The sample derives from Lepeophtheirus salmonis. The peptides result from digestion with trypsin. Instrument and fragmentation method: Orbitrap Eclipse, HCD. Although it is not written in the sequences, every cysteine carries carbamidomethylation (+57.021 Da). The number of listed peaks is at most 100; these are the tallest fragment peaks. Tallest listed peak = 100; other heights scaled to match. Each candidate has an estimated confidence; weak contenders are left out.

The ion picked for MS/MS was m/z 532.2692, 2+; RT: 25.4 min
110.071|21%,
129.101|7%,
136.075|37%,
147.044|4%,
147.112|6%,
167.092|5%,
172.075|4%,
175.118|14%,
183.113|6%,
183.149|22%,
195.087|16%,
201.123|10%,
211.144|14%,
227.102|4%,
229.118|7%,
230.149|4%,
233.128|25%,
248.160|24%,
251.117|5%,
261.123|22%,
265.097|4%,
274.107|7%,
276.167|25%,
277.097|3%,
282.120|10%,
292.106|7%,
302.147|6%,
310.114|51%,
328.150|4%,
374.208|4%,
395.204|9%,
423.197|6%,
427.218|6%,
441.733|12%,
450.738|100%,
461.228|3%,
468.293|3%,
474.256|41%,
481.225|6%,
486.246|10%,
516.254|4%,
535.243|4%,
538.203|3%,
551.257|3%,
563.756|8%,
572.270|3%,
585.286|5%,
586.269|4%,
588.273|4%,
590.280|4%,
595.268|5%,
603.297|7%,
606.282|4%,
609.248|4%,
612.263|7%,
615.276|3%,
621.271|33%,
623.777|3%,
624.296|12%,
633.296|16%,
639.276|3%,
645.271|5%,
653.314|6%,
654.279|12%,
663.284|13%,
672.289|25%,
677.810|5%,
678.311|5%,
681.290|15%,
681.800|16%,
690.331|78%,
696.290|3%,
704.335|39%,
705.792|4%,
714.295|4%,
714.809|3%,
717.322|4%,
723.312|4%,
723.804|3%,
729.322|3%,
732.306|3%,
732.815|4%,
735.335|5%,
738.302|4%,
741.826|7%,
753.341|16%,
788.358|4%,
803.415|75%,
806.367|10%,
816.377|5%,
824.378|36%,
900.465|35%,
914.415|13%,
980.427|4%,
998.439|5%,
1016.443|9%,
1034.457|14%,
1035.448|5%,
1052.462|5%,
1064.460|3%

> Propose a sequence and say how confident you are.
{"YPLSEPETK": "99%"}

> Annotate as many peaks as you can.
450.738	y8^2+
690.331	y6
803.415	y7
474.256	y4
136.075	imm Y
900.465	y8
233.128	a2
248.160	y2
183.149	int PL-CO
261.123	b2
211.144	int PL
441.733	y8-H2O^2+
201.123	int LS
229.118	y4-NH3^2+
129.101	y1-H2O
603.297	y5
147.112	y1
183.113	int LS-H2O
653.314	int PLSEPE
427.218	int PLSE
816.377	b7
585.286	y5-H2O
374.208	b3
586.269	y5-NH3
590.280	b5
230.149	y2-H2O
328.150	int PET
227.102	int EP
572.270	b5-H2O

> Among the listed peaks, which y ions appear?
y1, y2, y4, y5, y6, y7 and y8.

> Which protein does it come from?
(salmon louse) hypothetical protein (LSAA_3770, A0A7R8CGE0), residues 187 to 195; the same sequence is also encoded elsewhere (other genes: 1).